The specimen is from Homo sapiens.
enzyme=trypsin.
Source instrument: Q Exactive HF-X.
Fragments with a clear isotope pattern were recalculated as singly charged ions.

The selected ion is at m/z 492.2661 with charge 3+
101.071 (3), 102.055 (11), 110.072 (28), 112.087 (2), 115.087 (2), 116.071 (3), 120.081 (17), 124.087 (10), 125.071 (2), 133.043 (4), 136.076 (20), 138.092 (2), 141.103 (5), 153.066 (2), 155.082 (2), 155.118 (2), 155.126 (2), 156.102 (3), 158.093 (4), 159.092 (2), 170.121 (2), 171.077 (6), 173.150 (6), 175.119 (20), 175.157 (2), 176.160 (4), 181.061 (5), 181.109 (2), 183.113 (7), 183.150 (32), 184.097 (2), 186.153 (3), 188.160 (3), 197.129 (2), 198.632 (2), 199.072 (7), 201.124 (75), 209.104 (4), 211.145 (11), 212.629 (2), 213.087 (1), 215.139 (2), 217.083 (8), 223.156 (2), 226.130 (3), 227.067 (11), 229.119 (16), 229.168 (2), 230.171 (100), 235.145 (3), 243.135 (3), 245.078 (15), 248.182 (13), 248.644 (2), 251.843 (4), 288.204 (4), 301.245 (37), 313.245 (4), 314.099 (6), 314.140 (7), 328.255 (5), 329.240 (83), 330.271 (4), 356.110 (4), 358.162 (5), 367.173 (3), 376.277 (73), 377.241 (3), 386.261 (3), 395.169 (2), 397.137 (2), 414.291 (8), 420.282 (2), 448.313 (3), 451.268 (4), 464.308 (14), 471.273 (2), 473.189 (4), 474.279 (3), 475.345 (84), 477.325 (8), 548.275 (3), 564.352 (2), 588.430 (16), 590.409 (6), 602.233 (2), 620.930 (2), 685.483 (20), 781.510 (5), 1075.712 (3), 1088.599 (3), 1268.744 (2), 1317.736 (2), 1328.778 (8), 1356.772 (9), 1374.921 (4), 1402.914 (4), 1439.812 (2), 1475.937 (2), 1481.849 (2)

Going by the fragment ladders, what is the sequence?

The precursor ion at m/z 492.2661 carries charge 3+, so its neutral mass is 1473.776 Da.

y series, C-terminal end first, starting from the mass of water plus a proton (19.018):
y1 376.277: +357.259 = K(+229.16)
y2 475.345: +99.068 = V
y3 588.430: +113.085 = L/I
y4 685.483: +97.053 = P
From the end of the y ladder to the whole peptide (MH+): 789.30 = a gap (residues unknown)

b ladder from the N-terminus, baseline proton = 1.007:
b2 229.119: +228.112 = tentatively D + L/I, or E + V, or M + P, order unknown
b3 358.162: +129.043 = E
b4 473.189: +115.027 = D
b5 602.233: +129.044 = E

b 602.233 plus y 685.483 differs from the neutral mass plus two protons by 188.08 = tentatively G + M, or S + T, order unknown

Putting the steps together: [228.112 Da]EDE[188.08 Da]PLVK[TMT6plex]. This is not a full sequence. L = Leu or Ile.

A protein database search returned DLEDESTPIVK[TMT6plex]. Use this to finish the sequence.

The gap of 228.112 is DL, calculated 228.111.
The gap of 188.08 is ST, calculated 188.080.
Its calculated mass is 1473.777 Da, and the precursor gives 1473.776.

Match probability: 99%
Assignments: 376.277 is y1 | 475.345 is y2 | 588.430 is y3 | 685.483 is y4 | 229.119 is b2 | 358.162 is b3 | 473.189 is b4 | 602.233 is b5 | 201.124 is a2 | 102.055 is Imm-E | 230.171 is intact tag